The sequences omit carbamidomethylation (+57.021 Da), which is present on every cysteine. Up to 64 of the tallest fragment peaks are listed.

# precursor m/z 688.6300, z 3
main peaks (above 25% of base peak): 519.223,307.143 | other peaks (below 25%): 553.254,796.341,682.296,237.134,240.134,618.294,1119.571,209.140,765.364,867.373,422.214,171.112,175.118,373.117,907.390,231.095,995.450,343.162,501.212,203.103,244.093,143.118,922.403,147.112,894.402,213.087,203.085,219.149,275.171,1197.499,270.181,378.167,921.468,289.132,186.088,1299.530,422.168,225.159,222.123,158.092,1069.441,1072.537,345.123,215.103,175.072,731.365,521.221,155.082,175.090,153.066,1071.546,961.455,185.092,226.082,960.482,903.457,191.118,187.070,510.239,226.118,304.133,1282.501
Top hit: HVANMENAN[+0.9840]STEFVPDCK
Est. probability: 95%
Could also be: -
Mods: deamidation on N9
Calculated mass: 2062.8724 Da
Taxon: Escherichia coli
Observed mass: 2062.868 Da
Order taken from the database: H1-V2, A3-N4, N9-S10
Fragment assignments: y1 +K at 147.112, y2 +C at 307.143, y3 +D at 422.168, y4 +P at 519.223, y5 +V at 618.294, y6 +F at 765.364, y7 +E at 894.402, y8 +T at 995.450, y10 +N[+0.9840]S at 1197.499, b2 +HV at 237.134, b4 +AN at 422.214, b5 +M at 553.254, b6 +E at 682.296, b7 +N at 796.341, b8 +A at 867.373, b10 +N[+0.9840]S at 1069.441, b12 +TE at 1299.530, y2-H2O at 289.132, y4-H2O at 501.212, b12-NH3 at 1282.501, a2 at 209.140, internal-VA-CO at 143.118, internal-AN-CO at 158.092, internal-VA at 171.112, internal-PD-CO at 185.092, internal-AN at 186.088, internal-AN[+0.9840] at 187.070, internal-TE-CO at 203.103, internal-PD at 213.087, internal-EN-H2O at 226.082, internal-TE at 231.095, internal-EN at 244.093, internal-PDC at 373.117, internal-TEF at 378.167

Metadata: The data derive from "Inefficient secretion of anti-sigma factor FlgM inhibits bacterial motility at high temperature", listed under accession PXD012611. The sample analysed here came from Escherichia coli. The study compares the proteome and transcriptome of Escherichia coli grown at 37°C and at febrile 42°C to explain why motility drops at high temperature. Proteomes were measured by data-independent acquisition, with a project-specific spectral library built from a pooled peptide sample split into high-pH fractions. The sample: run type: fraction series; material: cells; pool: peptides of all growth temperatures (37°C and 42°C); extract: high pH reversed-phase peptide fraction. The digestion used trypsin. Run on Q Exactive.